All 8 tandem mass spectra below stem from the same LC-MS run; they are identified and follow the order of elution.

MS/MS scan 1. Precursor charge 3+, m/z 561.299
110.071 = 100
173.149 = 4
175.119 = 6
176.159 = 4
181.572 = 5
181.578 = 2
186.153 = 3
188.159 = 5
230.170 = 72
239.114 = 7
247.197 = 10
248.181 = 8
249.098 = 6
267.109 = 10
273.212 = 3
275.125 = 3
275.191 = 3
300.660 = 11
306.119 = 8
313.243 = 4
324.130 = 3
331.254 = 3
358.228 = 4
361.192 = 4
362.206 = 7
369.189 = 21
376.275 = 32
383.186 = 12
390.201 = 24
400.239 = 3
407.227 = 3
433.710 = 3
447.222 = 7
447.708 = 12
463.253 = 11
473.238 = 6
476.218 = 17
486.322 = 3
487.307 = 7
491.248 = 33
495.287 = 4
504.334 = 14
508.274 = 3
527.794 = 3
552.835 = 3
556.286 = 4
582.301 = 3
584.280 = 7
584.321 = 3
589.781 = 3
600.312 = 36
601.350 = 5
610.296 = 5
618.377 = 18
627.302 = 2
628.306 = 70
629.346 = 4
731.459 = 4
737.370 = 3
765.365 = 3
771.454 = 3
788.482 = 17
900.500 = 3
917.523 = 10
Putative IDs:
  [TMT6plex]-C[Carbamidomethyl]THHEGLNQK[TMT6plex]	99%
Mods: a TMT 6/10/11-plex tag on the N-terminus, carbamidomethylation on C1 and a TMT 6/10/11-plex tag on K10 | Monoisotopic mass: 1680.8772 Da | Explained intensity: 79% | Bonds covered: 9 of 9 | Neutral mass: 1680.875 Da
Identified fragments: 376.28 [y1], 504.33 [y2], 618.38 [y3], 731.46 [y4], 788.48 [y5], 917.52 [y6], 527.79 [y7^2], 390.20 [b1], 491.25 [b2], 628.31 [b3], 765.37 [b4], 383.19 [b4^2], 447.71 [b5^2], 476.22 [b6^2], 589.78 [b8^2], 486.32 [y2-H2O], 487.31 [y2-NH3], 601.35 [y3-NH3], 771.45 [y5-NH3], 900.50 [y6-NH3], 473.24 [b2-H2O], 610.30 [b3-H2O], 362.21 [a1], 463.25 [a2], 600.31 [a3], 737.37 [a4], 239.11 [int. TH], 249.10 [int. HE-H2O], 267.11 [int. HE], 275.13 [int. HH], 306.12 [int. HEG-H2O], 324.13 [int. HEG], 110.07 [imm. H], 230.17 [cleaved tag]

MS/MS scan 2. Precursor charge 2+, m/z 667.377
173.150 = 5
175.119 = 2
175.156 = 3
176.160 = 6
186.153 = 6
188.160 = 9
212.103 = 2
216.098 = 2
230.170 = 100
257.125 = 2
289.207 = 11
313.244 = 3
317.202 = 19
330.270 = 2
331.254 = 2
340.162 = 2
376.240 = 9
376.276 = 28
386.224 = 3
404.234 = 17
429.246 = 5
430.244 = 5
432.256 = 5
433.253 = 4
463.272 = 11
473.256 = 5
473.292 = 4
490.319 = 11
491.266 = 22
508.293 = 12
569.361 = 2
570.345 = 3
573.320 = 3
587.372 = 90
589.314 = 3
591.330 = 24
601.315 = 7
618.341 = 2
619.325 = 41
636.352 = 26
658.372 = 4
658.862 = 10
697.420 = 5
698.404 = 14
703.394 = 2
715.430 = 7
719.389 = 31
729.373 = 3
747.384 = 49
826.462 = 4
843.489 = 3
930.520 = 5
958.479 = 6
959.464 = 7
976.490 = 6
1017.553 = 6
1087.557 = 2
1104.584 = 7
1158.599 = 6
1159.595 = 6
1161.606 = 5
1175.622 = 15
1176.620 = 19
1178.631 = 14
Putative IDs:
  [TMT6plex]-SSSQQPNK[TMT6plex]	99%
Mods: a TMT 6/10/11-plex tag on the N-terminus and a TMT 6/10/11-plex tag on K8 | Monoisotopic mass: 1332.7403 Da | Explained intensity: 75% | Bonds covered: 7 of 7 | Neutral mass: 1332.739 Da
Identified fragments: 376.28 [y1], 490.32 [y2], 587.37 [y3], 715.43 [y4], 843.49 [y5], 930.52 [y6], 1017.55 [y7], 317.20 [b1], 404.23 [b2], 491.27 [b3], 619.33 [b4], 747.38 [b5], 958.48 [b7], 473.29 [y2-NH3], 569.36 [y3-H2O], 570.35 [y3-NH3], 697.42 [y4-H2O], 698.40 [y4-NH3], 826.46 [y5-NH3], 386.22 [b2-H2O], 473.26 [b3-H2O], 601.32 [b4-H2O], 729.37 [b5-H2O], 289.21 [a1], 376.24 [a2], 463.27 [a3], 591.33 [a4], 719.39 [a5], 658.37 [parent-H2O^2], 658.86 [parent-NH3^2], 212.10 [int. PN], 216.10 [int. SQ], 257.13 [int. QQ], 340.16 [int. QPN], 230.17 [cleaved tag]

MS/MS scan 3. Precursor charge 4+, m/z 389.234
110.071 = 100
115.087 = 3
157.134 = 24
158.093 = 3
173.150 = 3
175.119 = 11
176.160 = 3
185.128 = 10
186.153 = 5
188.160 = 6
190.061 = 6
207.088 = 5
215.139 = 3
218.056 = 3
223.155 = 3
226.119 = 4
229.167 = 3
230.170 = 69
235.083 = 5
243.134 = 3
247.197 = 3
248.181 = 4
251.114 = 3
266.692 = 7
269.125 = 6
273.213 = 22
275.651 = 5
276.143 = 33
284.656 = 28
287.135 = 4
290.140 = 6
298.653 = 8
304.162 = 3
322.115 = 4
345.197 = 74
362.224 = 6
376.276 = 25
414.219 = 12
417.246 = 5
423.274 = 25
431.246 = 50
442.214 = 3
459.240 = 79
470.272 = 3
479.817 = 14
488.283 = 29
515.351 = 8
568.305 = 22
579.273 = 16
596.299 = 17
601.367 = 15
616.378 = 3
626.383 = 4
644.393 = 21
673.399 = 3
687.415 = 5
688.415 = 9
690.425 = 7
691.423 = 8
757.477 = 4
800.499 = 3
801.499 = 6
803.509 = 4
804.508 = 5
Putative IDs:
  [TMT6plex]-DNHLAIERK[TMT6plex]	99%
Mods: a TMT 6/10/11-plex tag on the N-terminus and a TMT 6/10/11-plex tag on K9 | Monoisotopic mass: 1552.9091 Da | Explained intensity: 66% | Bonds covered: 6 of 8 | Neutral mass: 1552.907 Da
Identified fragments: 376.28 [y1], 266.69 [y2^2], 423.27 [y5^2], 479.82 [y6^2], 345.20 [b1], 459.24 [b2], 596.30 [b3], 298.65 [b3^2], 515.35 [y2-NH3], 644.39 [y3-NH3], 757.48 [y4-NH3], 442.21 [b2-NH3], 579.27 [b3-NH3], 290.14 [b3-NH3^2], 431.25 [a2], 568.31 [a3], 157.13 [int. LA-CO], 185.13 [int. LA], 215.14 [int. IE-CO], 243.13 [int. IE], 470.27 [int. AIER], 110.07 [imm. H], 230.17 [cleaved tag]

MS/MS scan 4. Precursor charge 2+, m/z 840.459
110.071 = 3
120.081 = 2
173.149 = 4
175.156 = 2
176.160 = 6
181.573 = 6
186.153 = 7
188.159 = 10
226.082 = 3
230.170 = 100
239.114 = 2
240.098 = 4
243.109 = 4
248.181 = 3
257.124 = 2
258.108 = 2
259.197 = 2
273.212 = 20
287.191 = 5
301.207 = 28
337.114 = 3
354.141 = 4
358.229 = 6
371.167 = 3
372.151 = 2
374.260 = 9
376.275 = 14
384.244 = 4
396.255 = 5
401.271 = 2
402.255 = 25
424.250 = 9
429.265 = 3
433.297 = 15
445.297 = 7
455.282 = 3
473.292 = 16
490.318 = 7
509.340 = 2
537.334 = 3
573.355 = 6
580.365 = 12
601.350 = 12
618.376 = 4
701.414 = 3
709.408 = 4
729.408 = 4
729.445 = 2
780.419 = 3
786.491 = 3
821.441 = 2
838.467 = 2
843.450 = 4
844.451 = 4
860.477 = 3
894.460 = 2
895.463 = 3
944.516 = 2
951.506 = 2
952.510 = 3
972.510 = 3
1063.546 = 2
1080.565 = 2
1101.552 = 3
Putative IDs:
  [TMT6plex]-ATAQQNQEFGK[TMT6plex]	99%
Mods: a TMT 6/10/11-plex tag on the N-terminus and a TMT 6/10/11-plex tag on K11 | Monoisotopic mass: 1678.9044 Da | Explained intensity: 70% | Bonds covered: 10 of 10 | Neutral mass: 1678.903 Da
Identified fragments: 376.28 [y1], 433.30 [y2], 580.37 [y3], 709.41 [y4], 951.51 [y6], 301.21 [b1], 402.26 [b2], 473.29 [b3], 601.35 [b4], 729.41 [b5], 843.45 [b6], 384.24 [b2-H2O], 455.28 [b3-H2O], 273.21 [a1], 374.26 [a2], 445.30 [a3], 573.36 [a4], 701.41 [a5], 240.10 [int. QE-H2O], 243.11 [int. QN], 257.12 [int. QQ], 258.11 [int. QE], 354.14 [int. NQE-H2O], 371.17 [int. QQN], 372.15 [int. NQE], 120.08 [imm. F], 230.17 [cleaved tag], 844.45 [b6 iso1]
Probable second peptide in the scan: [TMT6plex]-GHLENNPALEK[TMT6plex] (2+, m/z 840.48): 424.25 [b2], 537.33 [b3], 780.42 [b5], 786.49 [y5], 894.46 [b6]

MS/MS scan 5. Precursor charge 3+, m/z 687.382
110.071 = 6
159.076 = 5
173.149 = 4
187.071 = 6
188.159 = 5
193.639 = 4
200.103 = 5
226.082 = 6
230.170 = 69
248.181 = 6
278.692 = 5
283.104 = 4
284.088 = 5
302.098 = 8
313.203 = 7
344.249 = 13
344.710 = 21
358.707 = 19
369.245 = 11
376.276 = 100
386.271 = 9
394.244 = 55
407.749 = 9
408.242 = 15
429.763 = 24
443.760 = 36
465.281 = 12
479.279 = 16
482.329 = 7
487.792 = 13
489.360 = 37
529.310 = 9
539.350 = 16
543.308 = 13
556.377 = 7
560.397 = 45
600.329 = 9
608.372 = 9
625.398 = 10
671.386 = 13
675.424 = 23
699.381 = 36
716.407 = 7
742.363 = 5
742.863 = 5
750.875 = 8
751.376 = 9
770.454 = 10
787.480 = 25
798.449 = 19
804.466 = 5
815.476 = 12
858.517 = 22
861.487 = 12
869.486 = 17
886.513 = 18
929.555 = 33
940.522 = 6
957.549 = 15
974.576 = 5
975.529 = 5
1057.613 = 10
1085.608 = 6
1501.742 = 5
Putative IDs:
  [TMT6plex]-RLGC[Carbamidomethyl]VAAQNGEDAIK[TMT6plex]	99%
Mods: a TMT 6/10/11-plex tag on the N-terminus, carbamidomethylation on C4 and a TMT 6/10/11-plex tag on K15 | Monoisotopic mass: 2059.1250 Da | Explained intensity: 74% | Bonds covered: 13 of 14 | Neutral mass: 2059.124 Da
Identified fragments: 376.28 [y1], 489.36 [y2], 560.40 [y3], 675.42 [y4], 804.47 [y5], 861.49 [y6], 975.53 [y7], 386.27 [b1], 193.64 [b1^2], 556.38 [b3], 278.69 [b3^2], 716.41 [b4], 358.71 [b4^2], 815.48 [b5], 408.24 [b5^2], 886.51 [b6], 443.76 [b6^2], 957.55 [b7], 479.28 [b7^2], 1085.61 [b8], 543.31 [b8^2], 600.33 [b9^2], 750.88 [b12^2], 482.33 [b2-NH3], 539.35 [b3-NH3], 699.38 [b4-NH3], 798.45 [b5-NH3], 869.49 [b6-NH3], 940.52 [b7-NH3], 742.36 [b12-NH3^2], 787.48 [a5], 858.52 [a6], 929.56 [a7], 1057.61 [a8], 159.08 [int. GE-CO], 187.07 [int. GE], 200.10 [int. AQ], 284.09 [int. GED-H2O], 302.10 [int. GED], 230.17 [cleaved tag], 742.86 [b12-NH3^2 iso1], 751.38 [b12^2 iso1]

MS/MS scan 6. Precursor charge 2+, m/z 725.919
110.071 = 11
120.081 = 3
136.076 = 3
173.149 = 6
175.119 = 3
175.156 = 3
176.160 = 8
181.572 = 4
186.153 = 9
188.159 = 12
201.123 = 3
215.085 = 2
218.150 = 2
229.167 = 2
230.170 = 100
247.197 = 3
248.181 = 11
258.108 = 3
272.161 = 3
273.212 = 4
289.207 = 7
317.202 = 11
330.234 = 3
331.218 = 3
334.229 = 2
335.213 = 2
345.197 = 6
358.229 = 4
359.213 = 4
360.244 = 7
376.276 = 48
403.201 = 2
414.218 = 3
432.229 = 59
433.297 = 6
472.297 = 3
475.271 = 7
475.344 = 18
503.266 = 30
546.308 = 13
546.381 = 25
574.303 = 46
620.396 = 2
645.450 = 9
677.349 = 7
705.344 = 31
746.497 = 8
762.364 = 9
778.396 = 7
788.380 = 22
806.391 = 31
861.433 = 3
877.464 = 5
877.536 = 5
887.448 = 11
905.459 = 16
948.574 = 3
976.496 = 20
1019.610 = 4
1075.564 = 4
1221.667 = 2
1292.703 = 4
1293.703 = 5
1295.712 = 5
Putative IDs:
  [TMT6plex]-SDAAMTVAVK[TMT6plex]	99%
Mods: a TMT 6/10/11-plex tag on the N-terminus and a TMT 6/10/11-plex tag on K10 | Monoisotopic mass: 1449.8267 Da | Explained intensity: 78% | Bonds covered: 9 of 9 | Neutral mass: 1449.823 Da
Identified fragments: 376.28 [y1], 475.34 [y2], 546.38 [y3], 645.45 [y4], 746.50 [y5], 877.54 [y6], 948.57 [y7], 1019.61 [y8], 317.20 [b1], 432.23 [b2], 503.27 [b3], 574.30 [b4], 705.34 [b5], 806.39 [b6], 905.46 [b7], 976.50 [b8], 1075.56 [b9], 414.22 [b2-H2O], 788.38 [b6-H2O], 887.45 [b7-H2O], 289.21 [a1], 475.27 [a3], 546.31 [a4], 677.35 [a5], 778.40 [a6], 877.46 [a7], 201.12 [int. TV], 258.11 [int. DAA], 272.16 [int. TVA], 403.20 [int. AMTV], 230.17 [cleaved tag]

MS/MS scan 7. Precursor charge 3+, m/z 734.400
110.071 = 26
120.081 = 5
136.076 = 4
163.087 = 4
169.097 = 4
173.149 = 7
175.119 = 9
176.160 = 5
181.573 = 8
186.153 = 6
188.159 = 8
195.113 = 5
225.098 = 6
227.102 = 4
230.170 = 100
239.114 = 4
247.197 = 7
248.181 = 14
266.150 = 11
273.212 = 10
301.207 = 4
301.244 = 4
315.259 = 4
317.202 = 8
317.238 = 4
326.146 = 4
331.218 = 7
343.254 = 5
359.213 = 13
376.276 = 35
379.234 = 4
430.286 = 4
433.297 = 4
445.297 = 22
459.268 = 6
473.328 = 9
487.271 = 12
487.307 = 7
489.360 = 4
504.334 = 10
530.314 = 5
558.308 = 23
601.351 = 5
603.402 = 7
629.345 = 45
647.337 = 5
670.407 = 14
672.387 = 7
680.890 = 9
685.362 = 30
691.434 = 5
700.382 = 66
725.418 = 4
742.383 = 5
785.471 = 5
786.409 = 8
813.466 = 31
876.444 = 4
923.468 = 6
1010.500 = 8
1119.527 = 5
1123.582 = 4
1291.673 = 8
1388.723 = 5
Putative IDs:
  [TMT6plex]-EQAAALPPALSHTPEVQGR	99%
Mods: a TMT 6/10/11-plex tag on the N-terminus | Monoisotopic mass: 2200.1803 Da | Explained intensity: 65% | Bonds covered: 14 of 18 | Neutral mass: 2200.178 Da
Identified fragments: 175.12 [y1], 459.27 [y4], 685.36 [y6], 786.41 [y7], 923.47 [y8], 1010.50 [y9], 1123.58 [y10], 1291.67 [y12], 1388.72 [y13], 359.21 [b1], 487.27 [b2], 558.31 [b3], 629.35 [b4], 700.38 [b5], 813.47 [b6], 331.22 [a1], 530.31 [a3], 601.35 [a4], 672.39 [a5], 785.47 [a6], 169.10 [int. PA], 195.11 [int. PP], 225.10 [int. SH], 227.10 [int. PE], 239.11 [int. HT], 266.15 [int. PPA], 326.15 [int. SHT], 379.23 [int. ALPP], 110.07 [imm. H], 230.17 [cleaved tag]

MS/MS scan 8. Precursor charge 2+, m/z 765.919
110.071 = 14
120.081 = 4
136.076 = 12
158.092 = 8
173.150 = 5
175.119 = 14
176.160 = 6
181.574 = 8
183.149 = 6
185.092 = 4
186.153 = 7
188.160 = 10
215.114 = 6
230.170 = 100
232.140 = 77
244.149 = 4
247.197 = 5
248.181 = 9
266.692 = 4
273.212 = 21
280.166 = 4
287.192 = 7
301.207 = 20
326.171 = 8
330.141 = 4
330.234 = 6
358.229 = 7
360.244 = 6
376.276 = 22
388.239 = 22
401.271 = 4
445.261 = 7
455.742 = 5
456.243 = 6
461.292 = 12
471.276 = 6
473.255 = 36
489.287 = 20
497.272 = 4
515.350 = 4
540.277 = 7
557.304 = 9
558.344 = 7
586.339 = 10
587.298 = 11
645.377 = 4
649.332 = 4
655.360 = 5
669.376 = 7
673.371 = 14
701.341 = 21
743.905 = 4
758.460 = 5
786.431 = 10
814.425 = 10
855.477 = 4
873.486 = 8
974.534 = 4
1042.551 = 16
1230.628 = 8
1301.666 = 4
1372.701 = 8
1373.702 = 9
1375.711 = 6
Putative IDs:
  [TMT6plex]-ASTPSLSTPLDGR	99%
Mods: a TMT 6/10/11-plex tag on the N-terminus | Monoisotopic mass: 1529.8252 Da | Explained intensity: 63% | Bonds covered: 9 of 12 | Neutral mass: 1529.823 Da
Identified fragments: 175.12 [y1], 232.14 [y2], 557.30 [y5], 473.26 [y9^2], 1042.55 [y10], 1230.63 [y12], 301.21 [b1], 388.24 [b2], 489.29 [b3], 586.34 [b4], 673.37 [b5], 873.49 [b7], 974.53 [b8], 158.09 [y1-NH3], 215.11 [y2-NH3], 330.14 [y3-NH3], 540.28 [y5-NH3], 471.28 [b3-H2O], 655.36 [b5-H2O], 855.48 [b7-H2O], 273.21 [a1], 360.24 [a2], 461.29 [a3], 558.34 [a4], 645.38 [a5], 185.09 [int. PS], 326.17 [int. PLD], 230.17 [cleaved tag]

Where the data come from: Sample species: Mus musculus. Sample details: strain: C57BL/6J background; material: hippocampus; time: postnatal day 20; extract: total proteome (phospho-enrichment flow-through), high-pH reversed-phase fraction; tmt mix: 5 control and 5 Ndr1/2 double knockout hippocampi; fraction: high-pH fraction 4. The digestion used trypsin. These are HCD spectra acquired on Orbitrap Eclipse.